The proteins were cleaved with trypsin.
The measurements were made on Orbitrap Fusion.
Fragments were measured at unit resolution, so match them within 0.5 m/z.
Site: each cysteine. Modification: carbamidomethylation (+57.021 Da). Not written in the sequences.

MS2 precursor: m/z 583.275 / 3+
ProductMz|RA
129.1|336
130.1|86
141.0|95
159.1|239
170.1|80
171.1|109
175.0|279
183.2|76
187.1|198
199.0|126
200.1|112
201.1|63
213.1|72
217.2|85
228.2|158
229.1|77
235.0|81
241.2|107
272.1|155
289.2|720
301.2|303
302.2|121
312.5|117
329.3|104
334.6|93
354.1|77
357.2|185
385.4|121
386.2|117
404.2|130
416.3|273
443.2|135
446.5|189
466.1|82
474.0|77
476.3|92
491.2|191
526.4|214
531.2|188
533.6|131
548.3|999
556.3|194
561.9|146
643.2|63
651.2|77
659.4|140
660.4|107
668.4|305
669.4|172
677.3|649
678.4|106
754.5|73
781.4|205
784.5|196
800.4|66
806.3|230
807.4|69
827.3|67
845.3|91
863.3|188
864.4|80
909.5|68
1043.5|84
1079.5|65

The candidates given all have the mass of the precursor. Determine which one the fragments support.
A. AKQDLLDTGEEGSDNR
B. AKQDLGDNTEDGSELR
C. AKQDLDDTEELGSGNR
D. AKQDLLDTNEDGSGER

It is A, AKQDLLDTGEEGSDNR.

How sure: 99%
Matched peaks:
  175.0 y1
  289.2 y2
  404.2 y3
  491.2 y4
  548.3 y5
  677.3 y6
  806.3 y7
  863.3 y8
  1079.5 y10
  556.3 b5
  784.5 b7
  272.1 y2-NH3
  845.3 y8-H2O
  183.2 b2-NH3
  443.2 b4 or b8²⁺
  531.2 y5-NH3 or y10-H2O²⁺
  678.4 y6 M+1
  807.4 y7 M+1
  864.4 y8 M+1